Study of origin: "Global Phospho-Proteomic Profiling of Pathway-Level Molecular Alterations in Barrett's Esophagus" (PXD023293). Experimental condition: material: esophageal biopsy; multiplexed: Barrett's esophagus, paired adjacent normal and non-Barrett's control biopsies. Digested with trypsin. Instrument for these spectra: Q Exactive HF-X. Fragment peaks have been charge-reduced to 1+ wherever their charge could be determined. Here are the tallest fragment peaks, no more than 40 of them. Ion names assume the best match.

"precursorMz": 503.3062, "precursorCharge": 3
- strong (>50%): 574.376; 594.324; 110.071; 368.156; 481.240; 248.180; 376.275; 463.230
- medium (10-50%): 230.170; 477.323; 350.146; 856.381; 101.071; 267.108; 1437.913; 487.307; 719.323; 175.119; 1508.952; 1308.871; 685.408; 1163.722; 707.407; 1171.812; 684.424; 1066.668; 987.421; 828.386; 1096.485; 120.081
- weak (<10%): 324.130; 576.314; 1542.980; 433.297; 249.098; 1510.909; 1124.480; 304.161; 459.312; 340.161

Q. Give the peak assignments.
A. y3 at 574.376, b5 at 594.324, immonium H at 110.071, b3 at 368.156, b4 at 481.240, y1 at 376.275, b4-H2O at 463.230, cleaved tag at 230.170, y2 at 477.323, b3-H2O at 350.146, immonium Q at 101.071, b2 at 267.108, y4-NH3 at 685.408, b6 at 707.407, y4-H2O at 684.424, b5-H2O at 576.314, b2-H2O at 249.098, y2-H2O at 459.312, a3 at 340.161

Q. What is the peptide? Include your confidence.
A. [+42.0106]-SHTILLVQPTK[+229.1629]
Confidence: very strong, 99%

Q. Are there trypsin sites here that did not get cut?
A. No missed cleavages.